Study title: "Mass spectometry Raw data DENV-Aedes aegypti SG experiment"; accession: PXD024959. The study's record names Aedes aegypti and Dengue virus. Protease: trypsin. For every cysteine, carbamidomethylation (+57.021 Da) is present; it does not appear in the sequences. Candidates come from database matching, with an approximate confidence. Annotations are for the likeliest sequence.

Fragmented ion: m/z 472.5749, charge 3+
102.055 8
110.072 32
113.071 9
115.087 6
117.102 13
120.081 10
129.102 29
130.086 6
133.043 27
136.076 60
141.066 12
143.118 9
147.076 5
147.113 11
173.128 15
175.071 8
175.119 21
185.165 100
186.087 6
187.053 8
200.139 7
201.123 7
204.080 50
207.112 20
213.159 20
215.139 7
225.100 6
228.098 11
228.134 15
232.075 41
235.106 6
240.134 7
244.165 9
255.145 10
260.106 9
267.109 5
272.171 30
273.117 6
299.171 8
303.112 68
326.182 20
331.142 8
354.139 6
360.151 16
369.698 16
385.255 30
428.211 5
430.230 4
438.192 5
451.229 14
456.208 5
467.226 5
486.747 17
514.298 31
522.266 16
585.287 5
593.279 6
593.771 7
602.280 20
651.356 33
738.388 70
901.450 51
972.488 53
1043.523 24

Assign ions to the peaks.
175.12 [y(1)], 272.17 [y(2)], 385.26 [y(3)], 514.30 [y(4)], 651.36 [y(5)], 326.18 [y(5)^2+], 738.39 [y(6)], 369.70 [y(6)^2+], 901.45 [y(7)], 451.23 [y(7)^2+], 972.49 [y(8)], 486.75 [y(8)^2+], 1043.52 [y(9)], 522.27 [y(9)^2+], 602.28 [y(10)^2+], 213.16 [b(2)], 255.15 [y(2)-NH3], 593.28 [y(10)-H2O^2+], 593.77 [y(10)-NH3^2+], 185.17 [a(2)], 204.08 [internal-CA-CO], 207.11 [internal-AY-CO], 225.10 [internal-SH], 232.08 [internal-CA], 235.11 [internal-AY], 260.11 [internal-VC], 267.11 [internal-HE], 303.11 [internal-CAA], 331.14 [internal-VCA], 354.14 [internal-SHE], 467.23 [internal-SHEL], 102.06 [immonium E], 110.07 [immonium H], 133.04 [immonium C(cam)], 136.08 [immonium Y]

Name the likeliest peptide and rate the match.
IVCAAYSHELPR, 99%